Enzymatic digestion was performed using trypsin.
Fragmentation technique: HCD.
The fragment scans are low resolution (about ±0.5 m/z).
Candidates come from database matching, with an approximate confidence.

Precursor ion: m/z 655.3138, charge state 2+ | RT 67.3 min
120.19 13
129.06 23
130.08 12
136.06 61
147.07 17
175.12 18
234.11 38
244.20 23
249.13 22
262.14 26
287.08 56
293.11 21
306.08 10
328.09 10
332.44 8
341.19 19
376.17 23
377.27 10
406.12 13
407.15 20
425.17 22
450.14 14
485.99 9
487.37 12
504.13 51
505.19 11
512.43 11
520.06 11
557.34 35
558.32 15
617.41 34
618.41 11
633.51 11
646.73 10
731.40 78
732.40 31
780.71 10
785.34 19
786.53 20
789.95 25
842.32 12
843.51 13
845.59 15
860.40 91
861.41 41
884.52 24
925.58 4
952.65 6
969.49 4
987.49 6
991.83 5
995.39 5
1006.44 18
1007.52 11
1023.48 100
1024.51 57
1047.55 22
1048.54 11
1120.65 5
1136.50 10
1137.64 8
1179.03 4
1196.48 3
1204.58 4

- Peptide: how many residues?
  It contains 10 residues.

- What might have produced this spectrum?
  [Acetyl]-MIYENLQNSR (confidence 99%)

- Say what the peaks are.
    136.06 imm(Y)
  175.12 y1
  262.14 y2
  287.08 b2
  376.17 y3
  450.14 b3
  504.13 y4
  505.19 y4 13C
  512.43 y8 2+
  617.41 y5
  618.41 y5 13C
  731.40 y6
  732.40 y6 13C
  860.40 y7
  861.41 y7 13C
  1006.44 y8-NH3
  1007.52 y8-NH3 13C
  1023.48 y8
  1024.51 y8 13C
  1136.50 y9
  1137.64 y9 13C

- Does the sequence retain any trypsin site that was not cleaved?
  The peptide contains none.

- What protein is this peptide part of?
  C-type lectin domain family 10 member A (Clec10a, P49300), residues 1 to 10.

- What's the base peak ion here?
  The signal at m/z 1023.48 is annotated y8: the last 8 residues (YENLQNSR), charge 1+.

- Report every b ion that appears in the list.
  b2 and b3.